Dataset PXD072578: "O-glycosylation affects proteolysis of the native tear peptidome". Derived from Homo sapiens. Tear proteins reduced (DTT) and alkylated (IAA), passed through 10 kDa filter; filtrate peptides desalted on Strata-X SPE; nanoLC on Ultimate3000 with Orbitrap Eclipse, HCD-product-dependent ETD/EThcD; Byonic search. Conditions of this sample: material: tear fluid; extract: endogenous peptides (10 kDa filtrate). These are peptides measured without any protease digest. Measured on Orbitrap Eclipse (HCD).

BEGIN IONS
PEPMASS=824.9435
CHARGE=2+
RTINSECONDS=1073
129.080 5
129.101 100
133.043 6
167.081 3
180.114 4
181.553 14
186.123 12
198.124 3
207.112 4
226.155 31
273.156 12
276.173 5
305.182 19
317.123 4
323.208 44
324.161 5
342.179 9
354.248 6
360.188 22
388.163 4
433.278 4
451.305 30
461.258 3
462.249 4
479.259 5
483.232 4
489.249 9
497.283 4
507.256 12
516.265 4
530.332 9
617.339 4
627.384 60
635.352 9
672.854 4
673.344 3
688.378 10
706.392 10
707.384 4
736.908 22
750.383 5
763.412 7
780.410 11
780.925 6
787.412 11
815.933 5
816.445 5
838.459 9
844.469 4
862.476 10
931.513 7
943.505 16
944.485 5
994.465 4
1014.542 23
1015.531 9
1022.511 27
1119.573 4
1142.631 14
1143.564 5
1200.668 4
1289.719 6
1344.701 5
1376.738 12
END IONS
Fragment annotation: 305.182 -> y3 +KSA; 433.278 -> y4 +K; 530.332 -> y5 +P; 627.384 -> y6 +P; 787.412 -> y7 +C[Carbamidomethyl]; 943.505 -> y9 +GV; 1014.542 -> y10 +A; 1142.631 -> y11 +K; 1289.719 -> y12 +F; 1376.738 -> y13 +S; 273.156 -> b3 +SGK; 360.188 -> b4 +S; 507.256 -> b5 +F; 635.352 -> b6 +K; 706.392 -> b7 +A; 763.412 -> b8 +G; 862.476 -> b9 +V; 1022.511 -> b10 +C[Carbamidomethyl]; 1119.573 -> b11 +P; 1344.701 -> b13 +PK; 672.854 -> b13^2; 736.908 -> b14^2 +K; 342.179 -> b4-H2O; 489.249 -> b5-H2O; 617.339 -> b6-H2O; 688.378 -> b7-H2O; 844.469 -> b9-H2O; 479.259 -> a5; 815.933 -> precursor-H2O^2; 186.123 -> internal GK; 226.155 -> internal PK; 276.173 -> internal FK; 323.208 -> internal PPK; 354.248 -> internal PKK; 388.163 -> internal AGVC[Carbamidomethyl]; 451.305 -> internal PPKK; 133.043 -> Imm-C(cam)
Match: SGKSFKAGVC[Carbamidomethyl]PPKKSA
Match confidence: 0.99
PTMs: carbamidomethylation on C10 | Formula: C72H121N21O21S | Error: -2.6 ppm | Source protein: Antileukoproteinase (SLPI, P03973) | Species: Homo sapiens | Measured neutral mass: 1647.872 Da | Residues the ladder does not order: S1-K3, S15-A16